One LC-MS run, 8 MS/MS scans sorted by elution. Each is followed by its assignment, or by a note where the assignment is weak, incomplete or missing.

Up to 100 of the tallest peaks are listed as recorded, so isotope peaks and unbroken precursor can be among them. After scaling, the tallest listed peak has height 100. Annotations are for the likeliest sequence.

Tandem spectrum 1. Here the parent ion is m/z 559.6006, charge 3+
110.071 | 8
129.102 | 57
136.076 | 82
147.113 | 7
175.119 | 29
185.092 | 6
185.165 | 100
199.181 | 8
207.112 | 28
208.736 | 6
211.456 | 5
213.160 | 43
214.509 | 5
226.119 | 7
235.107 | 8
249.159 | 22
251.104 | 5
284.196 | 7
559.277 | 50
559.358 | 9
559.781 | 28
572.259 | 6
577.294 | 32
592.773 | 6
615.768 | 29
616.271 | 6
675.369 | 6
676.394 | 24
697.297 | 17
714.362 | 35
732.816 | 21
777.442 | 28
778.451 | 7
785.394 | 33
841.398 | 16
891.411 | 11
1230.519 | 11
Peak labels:
175.119	y1+
577.294	y5+
714.362	y6+
785.394	y7+
572.259	y10++
1230.519	y11+
615.768	y11++
697.297	y12++
732.816	y13++
213.160	b2+
284.196	b3+
185.165	a2+
207.112	int(AY-CO)
235.107	int(AY)
251.104	int(YS)
110.071	Imm-H
136.076	Imm-Y
616.271	y11++ isotope
Peptide call: LVAYSS(+27.99)DQAHSSVER
Probability correct: 0.75
Also possible: LVAYS(+27.99)SDQAHSSVER (0.10)

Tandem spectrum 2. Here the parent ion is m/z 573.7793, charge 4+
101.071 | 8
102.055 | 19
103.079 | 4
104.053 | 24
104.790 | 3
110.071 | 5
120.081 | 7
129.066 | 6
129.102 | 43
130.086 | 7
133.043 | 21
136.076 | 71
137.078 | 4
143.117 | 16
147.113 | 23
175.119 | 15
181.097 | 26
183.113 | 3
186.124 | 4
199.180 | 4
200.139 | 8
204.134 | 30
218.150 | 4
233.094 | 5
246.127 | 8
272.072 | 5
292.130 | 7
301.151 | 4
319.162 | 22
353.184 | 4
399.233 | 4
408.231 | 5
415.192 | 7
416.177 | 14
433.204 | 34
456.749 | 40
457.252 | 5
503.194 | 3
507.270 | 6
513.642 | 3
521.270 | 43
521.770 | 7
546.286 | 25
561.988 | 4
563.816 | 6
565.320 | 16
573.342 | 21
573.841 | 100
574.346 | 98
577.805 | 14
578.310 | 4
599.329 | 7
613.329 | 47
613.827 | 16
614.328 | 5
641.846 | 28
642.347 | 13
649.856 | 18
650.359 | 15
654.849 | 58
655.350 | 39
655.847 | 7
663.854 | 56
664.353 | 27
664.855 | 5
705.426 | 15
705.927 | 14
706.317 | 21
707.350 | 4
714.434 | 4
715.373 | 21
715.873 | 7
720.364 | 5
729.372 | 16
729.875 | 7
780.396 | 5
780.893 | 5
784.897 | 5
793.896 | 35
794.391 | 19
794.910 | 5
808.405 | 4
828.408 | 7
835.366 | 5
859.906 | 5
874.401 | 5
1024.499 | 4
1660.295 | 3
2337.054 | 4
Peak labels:
147.113	y1+
204.134	y2+
319.162	y3+
433.204	y4+
546.286	y5+
706.317	y6+
835.366	y7+
399.233	b6++
456.749	b7++
521.270	b8++
577.805	b9++
613.329	b10++
663.854	b11++
729.372	b12++
793.896	b13++
129.102	y1-H2O+
130.086	y1-NH3+
186.124	y2-H2O+
301.151	y3-H2O+
415.192	y4-H2O+
416.177	y4-NH3+
1024.499	b8-NH3+
654.849	b11-H2O++
720.364	b12-H2O++
784.897	b13-H2O++
199.180	a2+
233.094	int(TM)
503.194	int(C(+57.02)INN(+0.98))
102.055	Imm-E
104.053	Imm-M
133.043	Imm-C(cam)
457.252	b7++ isotope
521.770	b8++ isotope
578.310	b9++ isotope
613.827	b10++ isotope
614.328	b10++ 2nd isotope
655.350	b11-H2O++ isotope
655.847	b11-H2O++ 2nd isotope
664.353	b11++ isotope
664.855	b11++ 2nd isotope
729.875	b12++ isotope
794.391	b13++ isotope
Peptide call: IIREREDEIATMEC(+57.02)INN(+0.98)GK
Probability correct: 0.98
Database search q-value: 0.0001

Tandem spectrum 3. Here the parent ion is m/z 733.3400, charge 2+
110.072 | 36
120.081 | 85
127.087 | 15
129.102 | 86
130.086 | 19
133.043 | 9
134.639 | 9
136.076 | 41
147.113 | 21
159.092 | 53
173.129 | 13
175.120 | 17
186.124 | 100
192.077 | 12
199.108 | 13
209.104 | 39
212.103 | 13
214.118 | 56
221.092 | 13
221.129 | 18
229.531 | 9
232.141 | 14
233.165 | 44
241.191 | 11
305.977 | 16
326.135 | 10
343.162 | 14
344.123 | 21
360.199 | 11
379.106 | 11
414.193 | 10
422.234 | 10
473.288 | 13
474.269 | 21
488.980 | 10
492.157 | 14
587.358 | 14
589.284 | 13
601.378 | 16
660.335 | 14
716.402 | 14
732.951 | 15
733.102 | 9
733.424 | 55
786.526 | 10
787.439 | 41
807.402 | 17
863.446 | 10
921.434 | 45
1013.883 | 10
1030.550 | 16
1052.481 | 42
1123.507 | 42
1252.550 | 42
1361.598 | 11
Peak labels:
175.120	y1+
474.269	y3+
589.284	y4+
660.335	y5+
807.402	y6+
921.434	y7+
1052.481	y8+
1123.507	y9+
1252.550	y10+
214.118	b2+
343.162	b3+
414.193	b4+
326.135	b3-NH3+
186.124	a2+
120.081	Imm-F
Peptide call: NVEAMNFADIE(+57.02)R
Probability correct: 0.70

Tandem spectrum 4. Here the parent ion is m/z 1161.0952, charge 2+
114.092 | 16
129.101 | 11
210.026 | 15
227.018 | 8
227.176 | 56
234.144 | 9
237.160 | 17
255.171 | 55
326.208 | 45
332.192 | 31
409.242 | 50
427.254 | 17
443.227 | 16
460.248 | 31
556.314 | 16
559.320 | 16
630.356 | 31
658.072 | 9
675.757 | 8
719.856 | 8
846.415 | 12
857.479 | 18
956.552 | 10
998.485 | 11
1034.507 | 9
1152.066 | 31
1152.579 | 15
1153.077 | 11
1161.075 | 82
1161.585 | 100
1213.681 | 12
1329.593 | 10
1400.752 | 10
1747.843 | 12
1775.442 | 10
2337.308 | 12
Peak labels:
332.192	y3+
460.248	y4+
559.320	y5+
630.356	y6+
857.479	y8+
956.552	y9+
1213.681	y11+
1747.843	y16+
998.485	y18++
255.171	b2+
326.208	b3+
427.254	b4+
846.415	b15++
129.101	y1-H2O+
443.227	y4-NH3+
237.160	b2-H2O+
409.242	b4-H2O+
556.314	b5-H2O+
114.092	a1+
227.176	a2+
1152.066	prec-H2O++
Peptide call: (+42.01)-VIATFTC(+57.02)SGEKEVNLAVQNAK
Probability correct: 0.90
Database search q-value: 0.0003

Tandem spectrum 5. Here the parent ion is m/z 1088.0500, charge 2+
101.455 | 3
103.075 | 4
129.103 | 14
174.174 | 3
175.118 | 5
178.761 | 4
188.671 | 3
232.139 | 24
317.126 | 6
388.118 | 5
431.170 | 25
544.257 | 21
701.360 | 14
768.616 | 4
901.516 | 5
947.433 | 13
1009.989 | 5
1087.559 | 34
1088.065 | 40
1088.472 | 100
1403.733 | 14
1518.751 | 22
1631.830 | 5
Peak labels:
175.118	y1+
232.139	y2+
901.516	y9+
1403.733	y14+
1518.751	y15+
1631.830	y16+
1009.989	y19++
317.126	b2+
431.170	b3+
544.257	b4+
129.103	a1+
Peptide call: (+57.02)-VC(+57.02)NLIDSGTKEGASILLDGR
Probability correct: 0.40

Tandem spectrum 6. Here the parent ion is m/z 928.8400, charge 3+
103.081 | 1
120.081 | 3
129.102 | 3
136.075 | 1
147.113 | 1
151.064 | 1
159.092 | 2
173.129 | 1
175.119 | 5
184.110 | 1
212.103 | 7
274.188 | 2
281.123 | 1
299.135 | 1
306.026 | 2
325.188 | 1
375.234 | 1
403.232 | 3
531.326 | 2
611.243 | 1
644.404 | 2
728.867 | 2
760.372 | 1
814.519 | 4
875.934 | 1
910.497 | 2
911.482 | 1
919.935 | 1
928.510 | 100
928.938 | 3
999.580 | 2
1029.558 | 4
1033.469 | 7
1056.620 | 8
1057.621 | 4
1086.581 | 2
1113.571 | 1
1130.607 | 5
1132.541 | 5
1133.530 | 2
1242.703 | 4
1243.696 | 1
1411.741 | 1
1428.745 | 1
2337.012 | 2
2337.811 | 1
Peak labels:
175.119	y1+
375.234	y3+
531.326	y5+
644.404	y6+
814.519	y8+
999.580	y10+
1056.620	y11+
1242.703	y12+
1029.558	b9+
1130.607	b10+
1428.745	b13+
1113.571	b10-NH3+
928.510	prec+++
281.123	int(PSN-H2O)
299.135	int(PSN)
159.092	Imm-W
1057.621	y11+ isotope
1243.696	y12+ isotope
Peptide call: TLELRETSVTPSNLWGGQGLLGVSIR at M+1
Probability correct: 0.90
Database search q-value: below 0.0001

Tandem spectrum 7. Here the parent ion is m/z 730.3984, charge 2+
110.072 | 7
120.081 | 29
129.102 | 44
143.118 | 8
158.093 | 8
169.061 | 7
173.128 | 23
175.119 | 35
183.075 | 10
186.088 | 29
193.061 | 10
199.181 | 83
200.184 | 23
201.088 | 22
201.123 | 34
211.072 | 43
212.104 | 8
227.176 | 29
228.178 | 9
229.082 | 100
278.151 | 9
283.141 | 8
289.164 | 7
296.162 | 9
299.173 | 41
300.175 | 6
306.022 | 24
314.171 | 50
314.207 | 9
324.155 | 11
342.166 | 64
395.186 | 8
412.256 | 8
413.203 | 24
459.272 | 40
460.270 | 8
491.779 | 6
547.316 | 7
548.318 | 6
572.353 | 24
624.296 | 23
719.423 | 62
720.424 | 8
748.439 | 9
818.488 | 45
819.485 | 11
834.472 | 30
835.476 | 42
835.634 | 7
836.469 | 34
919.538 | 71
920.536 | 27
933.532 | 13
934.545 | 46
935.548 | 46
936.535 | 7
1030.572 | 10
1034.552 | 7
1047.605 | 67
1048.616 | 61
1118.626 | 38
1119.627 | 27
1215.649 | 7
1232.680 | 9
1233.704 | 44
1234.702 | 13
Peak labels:
175.119	y1+
289.164	y2+
459.272	y4+
572.353	y5+
719.423	y6+
818.488	y7+
919.538	y8+
1047.605	y9+
1118.626	y10+
229.082	b2+
342.166	b3+
413.203	b4+
158.093	y1-NH3+
1030.572	y9-NH3+
211.072	b2-H2O+
324.155	b3-H2O+
624.296	b6-H2O+
201.088	a2+
314.171	a3+
173.128	int(TV-CO)
201.123	int(TV)
120.081	Imm-F
720.424	y6+ isotope
819.485	y7+ isotope
920.536	y8+ isotope
1048.616	y9+ isotope
1119.627	y10+ isotope
Peptide call: (+42.01)-EGIAQTVFLGLNR
Probability correct: 0.85
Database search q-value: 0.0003

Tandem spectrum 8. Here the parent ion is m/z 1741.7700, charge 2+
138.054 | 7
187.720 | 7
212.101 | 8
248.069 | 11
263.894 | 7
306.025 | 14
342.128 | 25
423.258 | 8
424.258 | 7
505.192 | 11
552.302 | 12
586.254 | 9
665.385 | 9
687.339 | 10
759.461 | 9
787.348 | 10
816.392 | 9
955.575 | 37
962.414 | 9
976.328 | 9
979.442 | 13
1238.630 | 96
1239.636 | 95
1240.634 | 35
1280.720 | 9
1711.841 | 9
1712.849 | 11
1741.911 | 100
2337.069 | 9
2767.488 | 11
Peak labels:
423.258	y3+
552.302	y4+
665.385	y5+
1238.630	y10+
1711.841	y14+
342.128	int(PED)
505.192	int(PEDY)
687.339	int(PNSQFL)
1239.636	y10+ isotope
1240.634	y10+ 2nd isotope
1712.849	y14+ isotope
Peptide call: EMSC(+57.02)YSDFPFPEDYPNYVPNSQFLEYLK at M+3
Probability correct: 0.45
Also possible: EMSC(+57.02)YSDFPFPEDYPN(+0.98)YVPNSQFLEYLK at M+2 (0.10)

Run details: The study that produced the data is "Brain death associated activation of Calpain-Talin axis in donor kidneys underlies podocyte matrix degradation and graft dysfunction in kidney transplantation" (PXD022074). Organism: Homo sapiens. Experimental condition: run type: fraction series; material: kidney cortex biopsy, pooled; fraction: gel slice 13. The enzyme used for digestion was trypsin. Measurements were performed with Q Exactive HF as the instrument.